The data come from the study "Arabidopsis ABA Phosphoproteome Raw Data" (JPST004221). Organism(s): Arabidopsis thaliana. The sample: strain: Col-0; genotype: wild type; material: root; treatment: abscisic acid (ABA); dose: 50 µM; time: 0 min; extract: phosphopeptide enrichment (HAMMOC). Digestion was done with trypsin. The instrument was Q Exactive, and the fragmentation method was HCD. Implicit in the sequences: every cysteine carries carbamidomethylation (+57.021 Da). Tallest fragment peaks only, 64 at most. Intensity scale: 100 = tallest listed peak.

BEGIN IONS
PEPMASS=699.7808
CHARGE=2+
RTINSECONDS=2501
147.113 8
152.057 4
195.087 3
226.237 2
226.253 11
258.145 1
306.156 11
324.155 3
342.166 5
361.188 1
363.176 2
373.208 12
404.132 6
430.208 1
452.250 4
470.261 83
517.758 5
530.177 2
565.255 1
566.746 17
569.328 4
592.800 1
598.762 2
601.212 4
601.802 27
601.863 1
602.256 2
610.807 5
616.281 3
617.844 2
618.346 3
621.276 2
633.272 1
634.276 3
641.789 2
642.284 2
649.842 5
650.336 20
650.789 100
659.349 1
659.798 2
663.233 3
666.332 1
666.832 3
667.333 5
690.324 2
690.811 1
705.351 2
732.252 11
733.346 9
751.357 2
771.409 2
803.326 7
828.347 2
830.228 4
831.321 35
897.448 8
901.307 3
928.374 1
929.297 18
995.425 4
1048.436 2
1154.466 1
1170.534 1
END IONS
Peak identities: 147.113 y1+ +K; 373.208 y3+ +PE; 470.261 y4+ +P; 569.328 y5+ +V; 771.409 y7+ +AM; 995.425 y9+ +GS[+79.9663]; 566.746 y10++ +H; 616.281 y11++ +V; 404.132 b3+ +S[+79.9663]VH; 830.228 b7+; 929.297 b8+ +V; 258.145 y2-H2O+; 452.250 y4-H2O+; 897.448 y9-H3PO4+; 517.758 y10-H3PO4++; 306.156 b3-H3PO4+; 363.176 b4-H3PO4+; 530.177 b5-H3PO4+; 601.212 b6-H3PO4+; 732.252 b7-H3PO4+; 831.321 b8-H3PO4+; 928.374 b9-H3PO4+; 1154.466 b11-H3PO4+; 901.307 a8+; 650.789 prec-H3PO4++; 195.087 int(HG); 324.155 int(PPE)
First choice: S[+79.9663]VHGS[+79.9663]AMVPPEK - 0.99
Mods: phosphorylation on S1 and phosphorylation on S5
Molecular formula: C53H89N15O23P2S
Error: +1.3 ppm
Share of listed intensity explained: 71%
Backbone bonds with an ion: 8 of 11
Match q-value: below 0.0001
From protein: Monosaccharide-sensing protein 1 (MSSP1, Q96290)
Protein positions: 480-491
Protein's organism: Arabidopsis thaliana
Order not fixed by the main ion series: G4-S5, A6-M7, P10-E11